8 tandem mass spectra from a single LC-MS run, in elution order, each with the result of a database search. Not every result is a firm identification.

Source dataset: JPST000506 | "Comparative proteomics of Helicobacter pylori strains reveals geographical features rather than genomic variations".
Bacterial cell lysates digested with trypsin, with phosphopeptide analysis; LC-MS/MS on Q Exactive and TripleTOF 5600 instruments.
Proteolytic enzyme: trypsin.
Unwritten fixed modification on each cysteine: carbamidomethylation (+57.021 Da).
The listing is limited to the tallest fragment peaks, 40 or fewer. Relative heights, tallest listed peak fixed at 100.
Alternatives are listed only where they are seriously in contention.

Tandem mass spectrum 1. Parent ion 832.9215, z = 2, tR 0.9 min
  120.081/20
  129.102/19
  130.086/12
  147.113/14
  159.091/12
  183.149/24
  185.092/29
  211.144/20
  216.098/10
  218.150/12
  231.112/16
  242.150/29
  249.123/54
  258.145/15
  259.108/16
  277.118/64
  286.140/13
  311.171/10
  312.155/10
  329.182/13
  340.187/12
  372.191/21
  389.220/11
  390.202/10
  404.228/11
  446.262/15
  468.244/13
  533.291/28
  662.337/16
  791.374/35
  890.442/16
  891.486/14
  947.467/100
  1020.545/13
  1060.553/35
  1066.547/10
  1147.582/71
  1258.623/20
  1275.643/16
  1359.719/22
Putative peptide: EFLQSLGVEESGLEK
Confidence: almost certain
Not ruled out: none found
Calculated mass: 1663.8305 Da
Mass error: -1.2 ppm
Measured neutral mass: 1663.828 Da
Peak assignments:
  120.08 immonium F
  129.10 y(1)-H2O
  130.09 y(1)-NH3
  147.11 y(1)
  216.10 int(QS)
  242.15 int(LQ)
  249.12 a(2)
  258.15 y(2)-H2O
  259.11 b(2)-H2O
  277.12 b(2)
  286.14 int(GVE)
  311.17 int(LQS-H2O)
  329.18 int(LQS)
  372.19 b(3)-H2O
  389.22 int(FLQ)
  390.20 b(3)
  446.26 y(4)
  533.29 y(5)
  662.34 y(6)
  791.37 y(7)
  890.44 y(8)
  947.47 y(9)
  1060.55 y(10)
  1147.58 y(11)
  1258.62 y(12)-NH3
  1275.64 y(12)

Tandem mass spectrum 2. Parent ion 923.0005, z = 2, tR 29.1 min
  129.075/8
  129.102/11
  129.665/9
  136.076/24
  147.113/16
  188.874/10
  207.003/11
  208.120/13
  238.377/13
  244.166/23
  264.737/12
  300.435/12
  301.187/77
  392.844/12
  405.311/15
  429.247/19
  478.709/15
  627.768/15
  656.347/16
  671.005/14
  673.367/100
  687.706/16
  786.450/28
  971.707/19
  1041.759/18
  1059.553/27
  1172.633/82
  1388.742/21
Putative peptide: ELERDFVAVLPFQGPK
Confidence: highly likely
Not ruled out: none found
Calculated mass: 1843.9832 Da
Mass error: +1.7 ppm
Measured neutral mass: 1843.986 Da
Peak assignments:
  129.10 y(1)-H2O
  147.11 y(1)
  244.17 y(2)
  301.19 y(3)
  429.25 y(4)
  656.35 y(6)-NH3
  673.37 y(6)
  786.45 y(7)
  1059.55 b(9)
  1172.63 b(10)

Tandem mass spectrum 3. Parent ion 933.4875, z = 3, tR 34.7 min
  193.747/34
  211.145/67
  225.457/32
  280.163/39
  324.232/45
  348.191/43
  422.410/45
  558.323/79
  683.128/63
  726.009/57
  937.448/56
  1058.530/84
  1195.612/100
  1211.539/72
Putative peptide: LLWDRYPNHPLLLETSYEPLSNK
Confidence: about even
Not ruled out: none found
Measured neutral mass: 2797.441 Da
Peak assignments:
  211.15 int(PL)
  348.19 y(3)
  558.32 y(5)
  937.45 y(8)
  1058.53 b(8)
  1195.61 b(9)

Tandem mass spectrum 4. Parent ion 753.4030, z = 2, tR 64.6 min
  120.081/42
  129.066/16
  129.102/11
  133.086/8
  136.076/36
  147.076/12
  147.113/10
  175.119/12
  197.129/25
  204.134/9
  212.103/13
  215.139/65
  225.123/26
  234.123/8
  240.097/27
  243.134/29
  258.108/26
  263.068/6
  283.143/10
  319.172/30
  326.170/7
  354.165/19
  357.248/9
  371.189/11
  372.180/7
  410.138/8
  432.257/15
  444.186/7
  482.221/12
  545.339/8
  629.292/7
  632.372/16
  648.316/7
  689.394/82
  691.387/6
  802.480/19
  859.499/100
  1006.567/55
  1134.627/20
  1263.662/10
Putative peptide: ELEQFGLGSLLGSR
Confidence: almost certain
Not ruled out: none found
Calculated mass: 1504.7886 Da
Mass error: +1.9 ppm
Measured neutral mass: 1504.791 Da
Peak assignments:
  120.08 immonium F
  175.12 y(1)
  215.14 a(2)
  225.12 b(2)-H2O
  240.10 int(EQ-H2O)
  243.13 b(2)
  258.11 int(EQ)
  319.17 y(3)
  354.17 b(3)-H2O
  372.18 b(3)
  432.26 y(4)
  482.22 b(4)-H2O
  545.34 y(5)
  629.29 b(5)-H2O
  632.37 y(6)
  689.39 y(7)
  802.48 y(8)
  859.50 y(9)
  1006.57 y(10)
  1134.63 y(11)
  1263.66 y(12)

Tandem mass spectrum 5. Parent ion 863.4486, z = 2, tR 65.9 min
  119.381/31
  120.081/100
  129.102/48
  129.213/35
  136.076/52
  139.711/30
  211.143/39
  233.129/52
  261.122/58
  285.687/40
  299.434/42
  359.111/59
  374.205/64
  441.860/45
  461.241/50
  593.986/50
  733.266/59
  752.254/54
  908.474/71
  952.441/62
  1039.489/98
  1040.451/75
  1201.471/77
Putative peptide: IPYLSLSEGASFWQK
Confidence: highly likely
Not ruled out: none found
Calculated mass: 1724.8774 Da
Mass error: +3.1 ppm
Measured neutral mass: 1724.883 Da
Peak assignments:
  120.08 immonium F
  129.10 y(1)-H2O
  136.08 immonium Y
  211.14 b(2)
  374.21 b(3)
  461.24 int(PYLS)
  952.44 y(8)
  1039.49 y(9)

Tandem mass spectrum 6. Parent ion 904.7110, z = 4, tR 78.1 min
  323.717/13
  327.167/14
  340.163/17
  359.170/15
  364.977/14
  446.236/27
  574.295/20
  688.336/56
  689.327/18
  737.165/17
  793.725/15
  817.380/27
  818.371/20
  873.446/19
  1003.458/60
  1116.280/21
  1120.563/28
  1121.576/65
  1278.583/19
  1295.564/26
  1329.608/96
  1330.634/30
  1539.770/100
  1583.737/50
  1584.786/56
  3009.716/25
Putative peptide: GGGSVQYGPNTYGGIVNIITKPIPTQWENQAAER
Confidence: about even
Not ruled out: none found
Measured neutral mass: 3614.815 Da
Peak assignments:
  327.17 int(PTQ)
  340.16 b(5)-H2O
  446.24 y(4)
  574.30 y(5)
  688.34 y(6)
  817.38 y(7)
  1003.46 y(8)
  1295.56 b(14)
  1329.61 y(11)

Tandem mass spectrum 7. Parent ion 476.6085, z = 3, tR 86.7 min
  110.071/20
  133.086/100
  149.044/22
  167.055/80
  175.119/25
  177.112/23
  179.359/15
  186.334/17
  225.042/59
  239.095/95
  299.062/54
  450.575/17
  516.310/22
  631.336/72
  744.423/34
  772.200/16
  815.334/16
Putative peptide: LNTELLLDEIVR
Confidence: highly likely
Not ruled out: none found
Calculated mass: 1426.8031 Da
Mass error: +0.4 ppm
Measured neutral mass: 1426.804 Da
Peak assignments:
  175.12 y(1)
  516.31 y(4)
  631.34 y(5)
  744.42 y(6)

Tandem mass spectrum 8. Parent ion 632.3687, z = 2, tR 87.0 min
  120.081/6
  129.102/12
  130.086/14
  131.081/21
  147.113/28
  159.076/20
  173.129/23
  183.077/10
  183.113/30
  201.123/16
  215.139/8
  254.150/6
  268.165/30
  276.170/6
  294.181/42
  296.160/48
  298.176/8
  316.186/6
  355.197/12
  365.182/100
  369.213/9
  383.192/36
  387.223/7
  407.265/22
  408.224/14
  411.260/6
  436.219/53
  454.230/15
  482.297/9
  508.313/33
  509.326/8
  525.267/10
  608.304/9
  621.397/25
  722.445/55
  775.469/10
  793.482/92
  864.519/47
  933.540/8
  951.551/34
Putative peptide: QALSAATLTLFK
Confidence: almost certain
Not ruled out: none found
Calculated mass: 1262.7234 Da
Mass error: -0.5 ppm
Measured neutral mass: 1262.723 Da
Peak assignments:
  120.08 immonium F
  129.10 y(1)-H2O
  130.09 y(1)-NH3
  131.08 int(SA-CO)
  147.11 y(1)
  159.08 int(SA)
  173.13 int(LS-CO)
  183.08 b(2)-NH3
  183.11 int(LS-H2O)
  201.12 int(LS)
  215.14 int(TL)
  276.17 y(2)-H2O
  294.18 y(2)
  296.16 b(3)-NH3
  298.18 int(TLT-H2O)
  316.19 int(TLT)
  383.19 b(4)-NH3
  387.22 int(ATLT)
  407.27 y(3)
  454.23 b(5)-NH3
  508.31 y(4)
  525.27 b(6)-NH3
  621.40 y(5)
  722.45 y(6)
  775.47 y(7)-H2O
  793.48 y(7)
  864.52 y(8)
  933.54 y(9)-H2O
  951.55 y(9)